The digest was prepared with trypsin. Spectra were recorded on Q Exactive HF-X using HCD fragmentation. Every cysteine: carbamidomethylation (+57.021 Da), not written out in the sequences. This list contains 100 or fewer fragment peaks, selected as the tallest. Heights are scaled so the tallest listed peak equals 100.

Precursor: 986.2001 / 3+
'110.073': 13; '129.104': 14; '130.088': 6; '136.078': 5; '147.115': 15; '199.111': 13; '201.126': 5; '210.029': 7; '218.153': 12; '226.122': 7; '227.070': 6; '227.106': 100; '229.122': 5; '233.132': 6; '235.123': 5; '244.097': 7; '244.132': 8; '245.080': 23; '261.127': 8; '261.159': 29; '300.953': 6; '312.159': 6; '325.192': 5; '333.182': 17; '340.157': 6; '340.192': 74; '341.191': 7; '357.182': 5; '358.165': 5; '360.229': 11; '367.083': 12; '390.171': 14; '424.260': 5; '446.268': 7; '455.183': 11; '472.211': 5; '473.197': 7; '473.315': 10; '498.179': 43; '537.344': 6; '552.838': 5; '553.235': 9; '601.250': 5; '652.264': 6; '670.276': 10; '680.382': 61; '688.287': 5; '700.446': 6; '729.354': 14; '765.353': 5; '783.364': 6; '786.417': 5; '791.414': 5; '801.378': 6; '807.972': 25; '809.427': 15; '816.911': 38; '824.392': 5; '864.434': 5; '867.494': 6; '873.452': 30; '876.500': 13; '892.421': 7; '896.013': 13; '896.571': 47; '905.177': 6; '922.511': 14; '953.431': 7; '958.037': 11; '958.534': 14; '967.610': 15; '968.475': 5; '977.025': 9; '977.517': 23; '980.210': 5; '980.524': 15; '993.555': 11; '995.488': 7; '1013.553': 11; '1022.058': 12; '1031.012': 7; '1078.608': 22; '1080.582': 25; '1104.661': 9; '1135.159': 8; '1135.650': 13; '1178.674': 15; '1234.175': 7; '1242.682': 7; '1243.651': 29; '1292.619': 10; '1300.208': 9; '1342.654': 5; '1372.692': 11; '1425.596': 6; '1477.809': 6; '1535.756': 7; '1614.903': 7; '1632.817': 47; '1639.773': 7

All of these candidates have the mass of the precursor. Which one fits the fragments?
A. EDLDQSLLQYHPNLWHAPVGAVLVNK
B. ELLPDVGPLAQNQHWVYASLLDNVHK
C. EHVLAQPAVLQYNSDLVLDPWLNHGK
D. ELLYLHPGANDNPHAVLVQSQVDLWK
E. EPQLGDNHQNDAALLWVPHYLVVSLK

A
Matched b and y ions: 24 for A, 2 for B, 2 for C, 3 for D and 2 for E.

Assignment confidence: secure
Explained peaks: 110.073 (imm(H)); 129.104 (y1-H2O); 130.088 (y1-NH3); 136.078 (imm(Y)); 147.115 (y1); 227.070 (b2-H2O); 244.132 (y2-NH3); 245.080 (b2); 261.159 (y2); 325.192 (internal PNL); 340.157 (b3-H2O); 357.182 (internal LDQ); 358.165 (b3); 360.229 (y3); 424.260 (internal PVGAV); 455.183 (b4-H2O); 472.211 (internal DLDQ); 473.197 (b4); 473.315 (y4); 537.344 (internal PVGAVL); 552.838 (y11++); 601.250 (b5); 670.276 (b6-H2O); 688.287 (b6); 700.446 (y7); 783.364 (b7-H2O); 801.378 (b7); 807.972 (y15++); 876.500 (y16++); 896.571 (y9); 958.037 (y17++); 958.534 (y17++ isotope); 967.610 (y10); 980.524 (precursor-NH3+++); 995.488 (b16++); 1013.553 (y18-NH3++); 1022.058 (y18++); 1031.012 (b17++); 1078.608 (y19++); 1104.661 (y11); 1135.159 (y20++); 1178.674 (y21++); 1234.175 (y22-NH3++); 1242.682 (y22++); 1300.208 (y23++); 1342.654 (b11)